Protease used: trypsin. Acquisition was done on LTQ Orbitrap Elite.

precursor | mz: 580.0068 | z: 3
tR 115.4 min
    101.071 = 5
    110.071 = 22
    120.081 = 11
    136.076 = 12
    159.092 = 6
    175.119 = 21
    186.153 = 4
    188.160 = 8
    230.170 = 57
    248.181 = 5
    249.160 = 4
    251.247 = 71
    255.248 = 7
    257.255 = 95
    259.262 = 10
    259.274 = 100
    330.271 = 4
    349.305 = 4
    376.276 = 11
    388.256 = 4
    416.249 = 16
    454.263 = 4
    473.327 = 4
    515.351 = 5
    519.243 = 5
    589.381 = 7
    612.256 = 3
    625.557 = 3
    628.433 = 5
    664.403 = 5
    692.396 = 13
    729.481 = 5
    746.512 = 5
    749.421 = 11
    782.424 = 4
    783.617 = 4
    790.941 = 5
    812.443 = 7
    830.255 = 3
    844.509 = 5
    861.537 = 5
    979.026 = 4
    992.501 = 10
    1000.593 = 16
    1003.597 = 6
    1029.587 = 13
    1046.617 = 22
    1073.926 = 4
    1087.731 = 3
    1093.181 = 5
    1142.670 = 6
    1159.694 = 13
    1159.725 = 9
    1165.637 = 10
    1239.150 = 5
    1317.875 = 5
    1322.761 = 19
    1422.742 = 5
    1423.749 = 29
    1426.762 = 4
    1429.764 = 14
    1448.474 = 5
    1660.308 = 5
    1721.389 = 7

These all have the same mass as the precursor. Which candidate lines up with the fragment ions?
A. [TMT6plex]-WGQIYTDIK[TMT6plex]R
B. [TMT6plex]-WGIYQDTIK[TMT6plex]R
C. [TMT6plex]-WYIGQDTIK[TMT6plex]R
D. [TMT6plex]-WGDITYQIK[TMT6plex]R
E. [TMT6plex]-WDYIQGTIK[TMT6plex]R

C - [TMT6plex]-WYIGQDTIK[TMT6plex]R. The b and y ion matches total 4 for A, 7 for B, 10 for C, 3 for D and 5 for E.

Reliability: near certain, 99%
Identified fragments:
| m/z | ion |
|---|---|
| 175.119 | y1 |
| 746.512 | y4 |
| 861.537 | y5 |
| 1046.617 | y7 |
| 1159.694 | y8 |
| 1322.761 | y9 |
| 416.249 | b1 |
| 692.396 | b3 |
| 749.421 | b4 |
| 992.501 | b6 |
| 515.351 | y2-17 |
| 628.433 | y3-17 |
| 729.481 | y4-17 |
| 844.509 | y5-17 |
| 1029.587 | y7-17 |
| 1142.670 | y8-17 |
| 388.256 | a1 |
| 664.403 | a3 |
| 101.071 | imm Q |
| 136.076 | imm Y |
| 159.092 | imm W |
| 230.170 | intact tag |